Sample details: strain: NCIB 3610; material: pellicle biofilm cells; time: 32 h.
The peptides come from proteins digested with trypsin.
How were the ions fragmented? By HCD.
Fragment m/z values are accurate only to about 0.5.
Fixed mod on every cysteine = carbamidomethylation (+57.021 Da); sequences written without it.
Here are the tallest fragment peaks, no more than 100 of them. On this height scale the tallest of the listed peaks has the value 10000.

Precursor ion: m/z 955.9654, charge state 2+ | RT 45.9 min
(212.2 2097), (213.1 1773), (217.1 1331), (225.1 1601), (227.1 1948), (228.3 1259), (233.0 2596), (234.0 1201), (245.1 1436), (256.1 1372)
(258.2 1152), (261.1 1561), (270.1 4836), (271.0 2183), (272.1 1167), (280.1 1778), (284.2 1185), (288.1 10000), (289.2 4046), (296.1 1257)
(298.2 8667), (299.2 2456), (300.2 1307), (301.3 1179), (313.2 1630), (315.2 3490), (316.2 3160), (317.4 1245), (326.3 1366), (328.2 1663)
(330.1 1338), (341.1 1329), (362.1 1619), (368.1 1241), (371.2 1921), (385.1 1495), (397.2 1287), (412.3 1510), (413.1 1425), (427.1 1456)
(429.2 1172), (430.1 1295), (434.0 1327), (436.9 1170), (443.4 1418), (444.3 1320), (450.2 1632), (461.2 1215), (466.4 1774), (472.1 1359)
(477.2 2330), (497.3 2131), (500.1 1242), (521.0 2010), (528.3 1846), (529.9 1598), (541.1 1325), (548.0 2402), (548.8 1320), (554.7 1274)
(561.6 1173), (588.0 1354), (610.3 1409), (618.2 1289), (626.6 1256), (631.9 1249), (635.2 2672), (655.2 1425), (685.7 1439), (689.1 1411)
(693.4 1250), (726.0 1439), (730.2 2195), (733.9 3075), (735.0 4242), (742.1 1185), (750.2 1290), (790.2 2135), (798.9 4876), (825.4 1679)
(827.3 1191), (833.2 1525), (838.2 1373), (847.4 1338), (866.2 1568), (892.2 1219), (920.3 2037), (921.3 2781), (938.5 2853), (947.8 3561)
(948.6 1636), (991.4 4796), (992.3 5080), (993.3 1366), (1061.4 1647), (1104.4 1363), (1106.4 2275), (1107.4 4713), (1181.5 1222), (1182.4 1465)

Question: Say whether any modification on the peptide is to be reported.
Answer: No, nothing to report.

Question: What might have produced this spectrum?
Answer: EWKPYTDAWVNAGAFR (0.99)

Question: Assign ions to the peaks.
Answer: y4+ = 450.2, y5+ = 521.0, y6+ = 635.2, y9+ = 991.4, y10+ = 1106.4, y14++ = 798.9, b4+ = 541.1, b3-NH3+ = 427.1, a2+ = 288.1, b7+ or y8+ = 920.3, parent-NH3++ = 947.8

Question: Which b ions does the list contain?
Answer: b4.

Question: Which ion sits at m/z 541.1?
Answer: Assignment for m/z 541.1: b4+, i.e. the first 4 residues (EWKP), charge 1+.

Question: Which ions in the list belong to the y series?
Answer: y4, y5, y6, y9, y10 and y14.

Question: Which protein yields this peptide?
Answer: Uncharacterized protein YjcM (yjcM, O31635), residues 304 to 319.